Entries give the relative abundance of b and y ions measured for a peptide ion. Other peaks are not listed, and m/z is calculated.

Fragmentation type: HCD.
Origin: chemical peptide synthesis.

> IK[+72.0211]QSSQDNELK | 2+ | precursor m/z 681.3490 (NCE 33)
147.113 26 y1+
260.197 16 y2+
314.207 71 b2+
389.239 4 y3+
442.266 12 b3+
503.282 23 y4+
529.298 2 b4+
551.754 2 b9++
618.309 14 y5+
624.807 18 y10++
746.368 9 y6+
833.400 27 y7+
859.416 3 b7+
920.432 100 y8+
973.458 3 b8+
1048.491 95 y9+
1102.501 2 b9+
1248.607 14 y10+

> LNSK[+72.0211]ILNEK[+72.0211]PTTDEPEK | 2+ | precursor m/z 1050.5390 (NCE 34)
228.134 28 b2+
276.155 12 y2+
373.208 42 y3+
502.251 18 y4+
515.282 22 b4+
617.278 13 y5+
916.426 100 y8+
1116.542 29 y9+
1359.627 20 y11+
1472.712 32 y12+

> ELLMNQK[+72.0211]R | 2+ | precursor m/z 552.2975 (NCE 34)
175.119 24 y1+
243.134 38 b2+
356.218 6 b3+
374.692 3 y5++
375.235 12 y2+
431.234 3 y6++
503.294 19 y3+
601.301 4 b5+
617.337 96 y4+
748.377 100 y5+
861.461 72 y6+
974.545 3 y7+